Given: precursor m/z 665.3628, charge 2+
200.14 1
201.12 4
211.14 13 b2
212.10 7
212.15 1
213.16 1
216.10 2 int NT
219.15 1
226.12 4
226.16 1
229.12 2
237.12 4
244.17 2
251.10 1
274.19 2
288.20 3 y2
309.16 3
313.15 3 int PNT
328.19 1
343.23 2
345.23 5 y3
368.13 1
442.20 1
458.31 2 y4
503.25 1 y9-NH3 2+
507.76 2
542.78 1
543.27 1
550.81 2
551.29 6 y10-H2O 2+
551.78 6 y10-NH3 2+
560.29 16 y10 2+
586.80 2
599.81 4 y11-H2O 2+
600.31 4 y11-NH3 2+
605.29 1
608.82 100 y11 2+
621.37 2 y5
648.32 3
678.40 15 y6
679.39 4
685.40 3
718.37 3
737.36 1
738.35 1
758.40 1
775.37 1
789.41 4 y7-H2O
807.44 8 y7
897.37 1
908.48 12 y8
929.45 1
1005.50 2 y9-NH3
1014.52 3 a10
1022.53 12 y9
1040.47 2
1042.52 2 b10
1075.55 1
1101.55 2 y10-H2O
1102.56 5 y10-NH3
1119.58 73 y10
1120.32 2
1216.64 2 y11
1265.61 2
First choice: LPPNTEGYIGIR
Estimated confidence: very high
Mods: none | Formula: C60H96N16O18 | Monoisotopic mass: 1328.7089 Da | Matched intensity: 79% | Backbone bonds with an ion: 10 of 11 | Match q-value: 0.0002 | Protein's organism: Rattus norvegicus | Precursor neutral mass: 1328.711 Da | Peptide ends: one end was not made by the enzyme | Residues whose order the peaks leave open: I11-R12

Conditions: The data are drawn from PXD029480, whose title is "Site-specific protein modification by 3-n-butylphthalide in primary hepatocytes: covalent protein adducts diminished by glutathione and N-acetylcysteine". Sample: Rattus norvegicus. Proteolytic enzyme: trypsin. Instrument = Q Exactive HF-X.